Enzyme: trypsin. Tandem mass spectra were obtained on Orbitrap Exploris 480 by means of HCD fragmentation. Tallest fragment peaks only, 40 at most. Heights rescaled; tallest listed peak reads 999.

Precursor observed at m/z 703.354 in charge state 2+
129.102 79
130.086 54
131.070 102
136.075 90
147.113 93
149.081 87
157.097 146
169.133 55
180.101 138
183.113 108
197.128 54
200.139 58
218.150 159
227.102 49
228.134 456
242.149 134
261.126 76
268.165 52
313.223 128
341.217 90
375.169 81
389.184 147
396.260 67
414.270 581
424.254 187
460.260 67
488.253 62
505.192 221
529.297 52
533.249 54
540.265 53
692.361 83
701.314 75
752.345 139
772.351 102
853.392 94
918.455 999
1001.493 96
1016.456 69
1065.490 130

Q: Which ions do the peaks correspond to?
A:
147.11	y(1) +K
218.15	y(2) +A
414.27	y(4) +PV
529.30	y(5) +D
692.36	y(6) +Y
918.46	y(8) +PE
1065.49	y(9) +M(+15.99)
533.25	y(9)^2+
157.10	b(2) +VG
228.13	b(3) +A
341.22	b(4) +L
488.25	b(5) +M(+15.99)
130.09	y(1)-17
396.26	y(4)-18
1001.49	y(9)-64
424.25	b(5)-64
129.10	a(2)
200.14	a(3)
313.22	a(4)
460.26	a(5)
169.13	internal PV-28
197.13	internal PV
227.10	internal PE
242.15	internal GAL
261.13	internal LM(+15.99)
268.17	internal PVA
389.18	internal GALM(+15.99)
505.19	internal PEYD
701.31	internal PEYDPV
136.08	imm Y

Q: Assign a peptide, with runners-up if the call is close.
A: VGALM(+15.99)PEYDPVAK
Chance of being right: 99%